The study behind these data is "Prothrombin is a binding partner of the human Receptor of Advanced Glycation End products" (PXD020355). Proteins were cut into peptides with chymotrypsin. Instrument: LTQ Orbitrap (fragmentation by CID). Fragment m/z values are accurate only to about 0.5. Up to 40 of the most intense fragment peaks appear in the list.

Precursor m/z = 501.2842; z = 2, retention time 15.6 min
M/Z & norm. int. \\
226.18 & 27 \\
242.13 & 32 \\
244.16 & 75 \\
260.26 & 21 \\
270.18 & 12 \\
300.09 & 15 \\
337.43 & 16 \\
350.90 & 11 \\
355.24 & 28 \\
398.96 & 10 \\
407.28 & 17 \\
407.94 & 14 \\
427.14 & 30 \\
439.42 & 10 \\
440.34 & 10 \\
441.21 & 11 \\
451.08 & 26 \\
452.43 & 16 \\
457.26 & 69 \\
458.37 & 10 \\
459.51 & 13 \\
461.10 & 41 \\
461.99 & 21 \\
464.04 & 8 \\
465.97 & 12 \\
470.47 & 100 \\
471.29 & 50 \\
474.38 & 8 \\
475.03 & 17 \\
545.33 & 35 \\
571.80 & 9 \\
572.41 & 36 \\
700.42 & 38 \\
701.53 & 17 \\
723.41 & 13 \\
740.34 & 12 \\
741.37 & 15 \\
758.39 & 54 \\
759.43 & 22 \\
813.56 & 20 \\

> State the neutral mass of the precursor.
Using (m/z − 1.00728) × 2, the mass is 1000.554 Da.

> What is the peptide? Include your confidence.
TSLKDNVPK, probability 99%

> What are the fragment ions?
226.18 [y2-H2O+], 244.16 [y2+], 350.90 [y6++], 407.28 [y7++], 457.26 [y4+], 458.37 [y4+ isotope], 545.33 [b5+], 572.41 [y5+], 700.42 [y6+], 701.53 [y6+ isotope], 740.34 [b7-H2O+], 741.37 [b7-NH3+], 758.39 [b7+], 759.43 [b7+ isotope], 813.56 [y7+]

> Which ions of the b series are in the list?
b5 and b7.

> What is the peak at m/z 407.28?
The peak at m/z 407.28 comes from y7++, that is, the last 7 residues (LKDNVPK), charge 2+.

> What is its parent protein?
Apolipoprotein B-100 (APOB, P04114), residues 4068 to 4076.